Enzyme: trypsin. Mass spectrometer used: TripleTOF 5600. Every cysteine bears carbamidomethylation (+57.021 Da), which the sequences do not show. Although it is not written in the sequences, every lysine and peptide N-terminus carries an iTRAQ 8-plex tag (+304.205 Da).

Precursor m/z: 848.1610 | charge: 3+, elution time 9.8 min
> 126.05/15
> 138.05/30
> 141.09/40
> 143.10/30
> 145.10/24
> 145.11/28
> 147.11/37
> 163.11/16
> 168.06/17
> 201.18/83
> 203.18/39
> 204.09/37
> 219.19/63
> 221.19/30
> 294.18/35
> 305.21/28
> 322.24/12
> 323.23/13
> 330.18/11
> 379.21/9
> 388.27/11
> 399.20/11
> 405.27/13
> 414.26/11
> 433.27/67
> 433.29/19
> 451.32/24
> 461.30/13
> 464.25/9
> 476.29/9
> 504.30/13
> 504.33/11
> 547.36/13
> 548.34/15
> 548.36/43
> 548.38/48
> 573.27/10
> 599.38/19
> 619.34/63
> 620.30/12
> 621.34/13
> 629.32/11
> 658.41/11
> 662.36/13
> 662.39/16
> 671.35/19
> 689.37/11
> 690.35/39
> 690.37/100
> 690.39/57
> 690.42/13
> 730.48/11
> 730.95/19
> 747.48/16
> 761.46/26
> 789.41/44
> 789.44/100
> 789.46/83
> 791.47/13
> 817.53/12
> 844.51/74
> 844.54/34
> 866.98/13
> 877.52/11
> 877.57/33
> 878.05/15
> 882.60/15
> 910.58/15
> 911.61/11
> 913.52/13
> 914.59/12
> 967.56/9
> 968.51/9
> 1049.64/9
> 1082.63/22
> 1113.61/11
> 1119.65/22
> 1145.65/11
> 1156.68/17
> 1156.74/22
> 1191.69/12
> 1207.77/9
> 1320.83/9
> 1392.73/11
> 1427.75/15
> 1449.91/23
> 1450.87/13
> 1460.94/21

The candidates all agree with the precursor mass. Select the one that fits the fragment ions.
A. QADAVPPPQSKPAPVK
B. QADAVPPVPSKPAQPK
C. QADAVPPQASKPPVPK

Best fit: B
How many b and y ions match? 6 for A, 10 for B and 7 for C.

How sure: 99%
Identified fragments: a1 405.27, b1 433.27, y1 451.32, b2 504.30, y2 548.36, b3 619.34, b4 690.37, y8^2 730.95, b5 789.44, y5 844.51, b8 1082.63